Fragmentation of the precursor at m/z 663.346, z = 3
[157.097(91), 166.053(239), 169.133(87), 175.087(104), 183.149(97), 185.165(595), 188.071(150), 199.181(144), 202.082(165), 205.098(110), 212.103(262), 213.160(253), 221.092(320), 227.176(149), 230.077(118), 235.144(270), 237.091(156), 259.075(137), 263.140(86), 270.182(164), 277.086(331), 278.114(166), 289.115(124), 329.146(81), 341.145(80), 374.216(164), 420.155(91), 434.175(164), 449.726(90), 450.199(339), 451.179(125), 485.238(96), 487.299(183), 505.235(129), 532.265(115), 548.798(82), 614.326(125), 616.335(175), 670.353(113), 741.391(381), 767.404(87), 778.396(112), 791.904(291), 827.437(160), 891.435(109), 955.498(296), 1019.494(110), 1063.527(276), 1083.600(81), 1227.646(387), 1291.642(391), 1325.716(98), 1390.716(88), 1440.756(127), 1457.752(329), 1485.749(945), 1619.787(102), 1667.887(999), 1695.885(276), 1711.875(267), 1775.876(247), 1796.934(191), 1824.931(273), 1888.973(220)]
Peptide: LVGVDNVGSKQM[+15.9949]QEIRQA
Confidence in the match: firm
Other contenders: n/a
Mods: oxidation on M12; From protein: Large ribosomal subunit protein uL10 (rplp-0, Q93572); Organism: Caenorhabditis elegans; Precursor neutral mass: 1987.016 Da; Order not shown by the fragments: L1-V2, D5-N6, G8-K10, M12-Q13, R16-A18
Identified fragments:
mz,ion
374.216,y3
487.299,y4
616.335,y5
891.435,y7
1019.494,y8
1291.642,y11
1390.716,y12
1619.787,y14
1775.876,y16
213.160,b2
270.182,b3
827.437,y7-CH4SO
955.498,y8-CH4SO
1083.600,y9-CH4SO
1227.646,y11-CH4SO
1440.756,y13-CH4SO
1711.875,y16-CH4SO
185.165,a2

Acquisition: The sample was taken from Caenorhabditis elegans. The sample: strain: syp-4::ha(ie29); gfp::cosa-1(meIs8); genotype: HA-tagged SYP-4, GFP-tagged COSA-1; material: meiotic nuclei from germline; time: young adult (48 hours after L1); medium: peptone-enriched nematode growth medium with E. coli OP50; treatment: bait: anti-HA antibody (SYP-4::HA); extract: anti-HA immunoprecipitation, in-gel digestion. Protease used: chymotrypsin.